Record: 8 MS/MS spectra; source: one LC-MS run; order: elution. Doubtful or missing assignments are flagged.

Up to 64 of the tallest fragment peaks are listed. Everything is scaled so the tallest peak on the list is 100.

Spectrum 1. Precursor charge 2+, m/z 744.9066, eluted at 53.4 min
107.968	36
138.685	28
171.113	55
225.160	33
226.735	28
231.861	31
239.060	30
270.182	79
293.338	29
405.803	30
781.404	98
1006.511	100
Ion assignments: 781.404 y(6); 1006.511 y(8); 171.113 b(2); 270.182 b(3)
Peptide matches:
1) VAVVNPQPQQWSK[+8.0142], 90%
Mass error: +0.7 ppm
Bond coverage: 4 of 12
Residues the ladder does not order: V1-A2, V4-N5, P6-Q7, P8-K13

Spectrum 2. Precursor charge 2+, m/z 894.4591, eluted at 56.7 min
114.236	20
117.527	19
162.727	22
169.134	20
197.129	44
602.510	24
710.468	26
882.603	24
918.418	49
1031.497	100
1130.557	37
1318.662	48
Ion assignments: 918.418 y(10); 1031.497 y(11); 1130.557 y(12); 1318.662 y(14); 169.134 internal PV-CO; 197.129 internal PV
Peptide matches:
1) SSPVVSTVLSGSSGSSSTR[+6.0201], 60%
2) none of these, 40%

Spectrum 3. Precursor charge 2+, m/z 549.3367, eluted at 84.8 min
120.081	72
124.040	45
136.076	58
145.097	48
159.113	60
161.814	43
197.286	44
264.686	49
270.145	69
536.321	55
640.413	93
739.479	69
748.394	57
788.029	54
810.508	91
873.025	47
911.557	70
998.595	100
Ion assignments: 640.413 y(6); 739.479 y(7); 810.508 y(8); 911.557 y(9); 998.595 y(10); 270.145 b(3)-H2O; 159.113 a(2)
Peptide matches:
1) VSTAVLSITAK[+8.0142], 99%
Mass error: +0.5 ppm
Bond coverage: 5 of 10
Residues the ladder does not order: L6-K11

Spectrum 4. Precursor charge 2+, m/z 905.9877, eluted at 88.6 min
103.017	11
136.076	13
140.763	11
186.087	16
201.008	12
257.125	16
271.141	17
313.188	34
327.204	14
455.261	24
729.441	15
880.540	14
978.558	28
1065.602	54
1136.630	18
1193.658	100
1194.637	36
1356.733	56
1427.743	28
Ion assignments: 978.558 y(10); 1065.602 y(11); 1136.630 y(12); 1193.658 y(13); 1356.733 y(14); 1427.743 y(15); 313.188 b(3); 455.261 b(5); 271.141 internal QAA; 136.076 immonium Y
Peptide matches:
1) ALQAAYGASAPSVTSAALR[+6.0201], 90%
Mass error: -4.0 ppm
Bond coverage: 7 of 18
Residues the ladder does not order: A1-Q3, A10-R19

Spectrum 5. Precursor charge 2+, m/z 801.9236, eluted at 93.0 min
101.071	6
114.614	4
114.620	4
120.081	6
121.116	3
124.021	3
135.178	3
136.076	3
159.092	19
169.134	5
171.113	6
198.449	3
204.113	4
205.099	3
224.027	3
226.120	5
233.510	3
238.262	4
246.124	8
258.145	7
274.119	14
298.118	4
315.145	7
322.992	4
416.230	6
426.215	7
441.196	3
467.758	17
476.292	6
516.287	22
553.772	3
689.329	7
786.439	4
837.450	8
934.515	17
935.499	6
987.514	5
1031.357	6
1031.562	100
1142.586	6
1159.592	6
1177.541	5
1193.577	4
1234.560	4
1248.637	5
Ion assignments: 476.292 y(4); 837.450 y(7); 934.515 y(8); 467.758 y(8)++; 1031.562 y(9); 516.287 y(9)++; 171.113 b(2); 258.145 b(3); 1142.586 y(10)-NH3; 426.215 b(4)-H2O; 226.120 internal QP; 246.124 internal SW-CO; 274.119 internal SW; 315.145 internal WQ; 101.071 immonium Q; 136.076 immonium Y; 159.092 immonium W
Peptide matches:
1) GLSWQPPPYTPTPR[+6.0201], 90%
Mass error: +1.8 ppm
Bond coverage: 6 of 13
Residues the ladder does not order: G1-L2, W4-Q5, P8-T10, P11-R14

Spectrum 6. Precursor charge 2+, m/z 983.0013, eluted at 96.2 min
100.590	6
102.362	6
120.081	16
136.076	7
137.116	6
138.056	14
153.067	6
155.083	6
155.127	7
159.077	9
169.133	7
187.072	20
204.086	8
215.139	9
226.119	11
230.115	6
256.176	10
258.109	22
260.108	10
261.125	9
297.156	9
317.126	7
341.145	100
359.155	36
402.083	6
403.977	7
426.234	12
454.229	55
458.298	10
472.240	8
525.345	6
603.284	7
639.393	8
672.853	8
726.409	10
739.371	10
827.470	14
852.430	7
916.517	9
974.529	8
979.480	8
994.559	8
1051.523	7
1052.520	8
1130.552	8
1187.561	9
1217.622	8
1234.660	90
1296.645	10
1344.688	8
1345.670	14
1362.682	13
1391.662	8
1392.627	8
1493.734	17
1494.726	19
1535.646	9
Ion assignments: 155.127 y(1); 256.176 y(2); 525.345 y(5); 639.393 y(6); 827.470 y(8); 974.529 y(9); 1234.660 y(11); 1493.734 y(13); 187.072 b(2); 258.109 b(3); 359.155 b(4); 472.240 b(5); 603.284 b(6); 137.116 y(1)-H2O; 1217.622 y(11)-NH3; 1344.688 y(12)-H2O; 1345.670 y(12)-NH3; 672.853 y(12)-H2O++; 341.145 b(4)-H2O; 454.229 b(5)-H2O; 159.077 a(2); 230.115 a(3); 215.139 internal TI; 226.119 internal QP; 260.108 internal MQ; 261.125 internal PY; 120.081 immonium F; 136.076 immonium Y; 1494.726 y(13) isotope
Peptide matches:
1) DAATIMQPYFTSNGLVTK[+8.0142], 99%
Mass error: +3.9 ppm
Bond coverage: 12 of 17
Residues the ladder does not order: D1-A2, P8-Y9, T11-S12, G14-V16

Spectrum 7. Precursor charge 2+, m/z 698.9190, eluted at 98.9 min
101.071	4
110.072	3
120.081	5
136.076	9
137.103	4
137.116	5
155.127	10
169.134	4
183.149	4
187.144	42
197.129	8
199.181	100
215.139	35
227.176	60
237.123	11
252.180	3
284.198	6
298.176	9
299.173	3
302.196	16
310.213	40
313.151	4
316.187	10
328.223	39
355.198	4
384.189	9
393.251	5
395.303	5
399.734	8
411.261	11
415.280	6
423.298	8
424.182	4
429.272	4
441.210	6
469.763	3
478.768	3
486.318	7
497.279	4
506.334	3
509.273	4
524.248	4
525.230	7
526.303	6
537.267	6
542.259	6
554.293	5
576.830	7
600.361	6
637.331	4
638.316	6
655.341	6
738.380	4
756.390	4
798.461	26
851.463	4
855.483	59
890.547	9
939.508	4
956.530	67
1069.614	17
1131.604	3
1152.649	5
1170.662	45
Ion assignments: 155.127 y(1); 302.196 y(2); 415.280 y(3); 486.318 y(4); 600.361 y(5); 798.461 y(7); 399.734 y(7)++; 855.483 y(8); 956.530 y(9); 478.768 y(9)++; 1069.614 y(10); 1170.662 y(11); 227.176 b(2); 328.223 b(3); 137.116 y(1)-H2O; 939.508 y(9)-NH3; 469.763 y(9)-H2O++; 526.303 y(10)-H2O++; 1152.649 y(11)-H2O; 576.830 y(11)-H2O++; 310.213 b(3)-H2O; 423.298 b(4)-H2O; 199.181 a(2); 187.144 internal IT-CO; 197.129 internal IT-H2O; 215.139 internal IT; 298.176 internal TLT-H2O; 299.173 internal NAI; 313.151 internal PTN; 316.187 internal TLT; 384.189 internal PTNA; 429.272 internal ITLT; 120.081 immonium F
Peptide matches:
1) IITLTGPTNAIFK[+8.0142], 99%
Mass error: +1.2 ppm
Bond coverage: 10 of 12
Residues the ladder does not order: P7-T8

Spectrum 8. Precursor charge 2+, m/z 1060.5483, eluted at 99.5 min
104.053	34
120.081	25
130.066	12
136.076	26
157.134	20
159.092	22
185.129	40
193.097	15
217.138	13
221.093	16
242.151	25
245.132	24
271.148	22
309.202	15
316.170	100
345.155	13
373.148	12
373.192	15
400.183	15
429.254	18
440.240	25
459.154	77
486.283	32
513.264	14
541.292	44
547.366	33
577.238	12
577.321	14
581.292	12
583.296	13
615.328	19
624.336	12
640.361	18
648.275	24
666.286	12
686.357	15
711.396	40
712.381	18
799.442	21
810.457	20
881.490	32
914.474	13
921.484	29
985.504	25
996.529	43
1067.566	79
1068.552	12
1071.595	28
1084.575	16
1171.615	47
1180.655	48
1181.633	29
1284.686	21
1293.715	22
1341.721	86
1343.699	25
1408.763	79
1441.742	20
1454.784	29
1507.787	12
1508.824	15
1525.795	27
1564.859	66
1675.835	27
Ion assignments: 486.283 y(4); 615.328 y(5); 686.357 y(6); 799.442 y(7); 914.474 y(8); 985.504 y(9); 1084.575 y(10); 1171.615 y(11); 1284.686 y(12); 1341.721 y(13); 1454.784 y(14); 221.093 b(2); 666.286 b(6); 1067.566 y(10)-NH3; 1508.824 y(15)-NH3; 577.238 b(5)-H2O; 648.275 b(6)-H2O; 193.097 a(2); 242.151 internal AIG; 345.155 internal SWA; 104.053 immonium M; 136.076 immonium Y; 159.092 immonium W
Peptide matches:
1) GYTSWAIGLSVADLAESIMK[+8.0142], 99%
Mass error: +3.3 ppm
Bond coverage: 12 of 19
Residues the ladder does not order: G1-Y2, T3-A6, S17-K20

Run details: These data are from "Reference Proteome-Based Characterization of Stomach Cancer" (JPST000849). The origin of the sample is Homo sapiens. Sample conditions: strain: MKN-45; material: cells; health: stomach cancer; fraction: fraction 7. Digestion of the proteins employed trypsin. Instrument used: Q Exactive. Fragmentation used: HCD.